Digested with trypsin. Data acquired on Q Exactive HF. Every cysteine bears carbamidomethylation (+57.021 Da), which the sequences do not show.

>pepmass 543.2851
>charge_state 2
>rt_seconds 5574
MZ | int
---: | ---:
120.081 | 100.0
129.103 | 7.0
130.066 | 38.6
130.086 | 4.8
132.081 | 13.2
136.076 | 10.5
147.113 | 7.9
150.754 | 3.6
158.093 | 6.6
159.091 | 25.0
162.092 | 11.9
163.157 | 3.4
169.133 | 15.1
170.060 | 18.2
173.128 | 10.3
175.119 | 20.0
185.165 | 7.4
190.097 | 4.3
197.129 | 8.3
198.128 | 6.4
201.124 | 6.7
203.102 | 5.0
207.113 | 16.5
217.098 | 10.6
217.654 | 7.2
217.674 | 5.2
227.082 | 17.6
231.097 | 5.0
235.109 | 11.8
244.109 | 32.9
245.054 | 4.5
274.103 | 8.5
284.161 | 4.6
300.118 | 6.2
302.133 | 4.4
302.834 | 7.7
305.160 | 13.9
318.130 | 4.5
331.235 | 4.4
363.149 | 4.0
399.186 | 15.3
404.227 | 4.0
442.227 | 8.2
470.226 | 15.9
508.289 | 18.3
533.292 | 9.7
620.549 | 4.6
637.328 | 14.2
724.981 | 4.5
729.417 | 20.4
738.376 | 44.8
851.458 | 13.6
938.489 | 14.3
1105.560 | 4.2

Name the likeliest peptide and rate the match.
FSITESVFR
Confidence in the match: confident

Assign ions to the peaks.
120.081 -> F immonium, 158.093 -> y1-NH3, 173.128 -> internal SI-CO, 175.119 -> y1, 201.124 -> internal SI, 203.102 -> internal TE-CO, 207.113 -> a2, 217.098 -> b2-H2O, 231.097 -> internal TE, 235.109 -> b2, 300.118 -> internal TES-H2O, 305.160 -> y2-NH3, 318.130 -> internal TES, 404.227 -> y3-NH3, 508.289 -> y4, 637.328 -> y5, 738.376 -> y6, 851.458 -> y7, 938.489 -> y8

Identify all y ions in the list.
y1, y4, y5, y6, y7 and y8.